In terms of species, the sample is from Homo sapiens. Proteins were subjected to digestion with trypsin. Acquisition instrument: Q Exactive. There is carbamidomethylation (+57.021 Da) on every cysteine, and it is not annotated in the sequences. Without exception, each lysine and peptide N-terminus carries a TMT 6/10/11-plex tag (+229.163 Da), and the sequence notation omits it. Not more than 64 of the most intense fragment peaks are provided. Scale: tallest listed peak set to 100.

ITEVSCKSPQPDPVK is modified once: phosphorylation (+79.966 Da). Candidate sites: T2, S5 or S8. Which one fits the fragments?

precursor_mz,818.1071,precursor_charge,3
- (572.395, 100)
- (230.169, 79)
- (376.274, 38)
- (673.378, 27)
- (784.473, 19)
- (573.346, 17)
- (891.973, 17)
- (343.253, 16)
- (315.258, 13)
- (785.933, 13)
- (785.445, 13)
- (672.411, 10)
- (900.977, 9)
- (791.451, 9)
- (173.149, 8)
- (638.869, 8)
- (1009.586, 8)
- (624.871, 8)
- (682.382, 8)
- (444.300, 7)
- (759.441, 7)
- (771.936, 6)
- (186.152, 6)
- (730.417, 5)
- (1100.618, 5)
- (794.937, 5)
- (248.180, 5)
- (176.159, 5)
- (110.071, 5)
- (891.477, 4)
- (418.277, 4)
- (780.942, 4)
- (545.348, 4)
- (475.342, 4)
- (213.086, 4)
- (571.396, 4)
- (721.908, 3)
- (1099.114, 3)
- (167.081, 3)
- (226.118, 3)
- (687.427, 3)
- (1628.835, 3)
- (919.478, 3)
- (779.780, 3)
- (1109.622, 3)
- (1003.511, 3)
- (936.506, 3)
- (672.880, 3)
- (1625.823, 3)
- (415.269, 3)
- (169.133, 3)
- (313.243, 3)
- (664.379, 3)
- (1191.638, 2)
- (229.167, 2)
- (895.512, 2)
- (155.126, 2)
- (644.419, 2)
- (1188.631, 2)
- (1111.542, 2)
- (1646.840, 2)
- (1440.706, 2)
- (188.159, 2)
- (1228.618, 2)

What is seen for b7 2+ at 638.869, b5 at 759.441 and b6 at 919.478 fits S8 and does not fit S5. When tested against b3 at 573.346, b7 2+ at 638.869 and b4 at 672.411, the placement at S8 holds and the placement at T2 does not. The site is S8, and the peptide is written ITEVSCKS[Phospho]PQPDPVK.

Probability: 0.99
Assigned peaks: 376.27 -> y1 | 475.34 -> y2 | 572.40 -> y3 | 687.43 -> y4 | 784.47 -> y5 | 1009.59 -> y7 | 343.25 -> b1 | 444.30 -> b2 | 573.35 -> b3 | 672.41 -> b4 | 759.44 -> b5 | 919.48 -> b6 | 638.87 -> b7 2+ | 895.51 -> y6-NH3 | 673.38 -> b8-H3PO4 2+ | 721.91 -> b9-H3PO4 2+ | 785.93 -> b10-H3PO4 2+ | 891.97 -> b12-H3PO4 2+ | 315.26 -> a1 | 545.35 -> a3 | 644.42 -> a4 | 891.48 -> a6 | 785.45 -> precursor-H3PO4 3+ | 213.09 -> internal PD | 226.12 -> internal PQ | 230.17 -> whole tag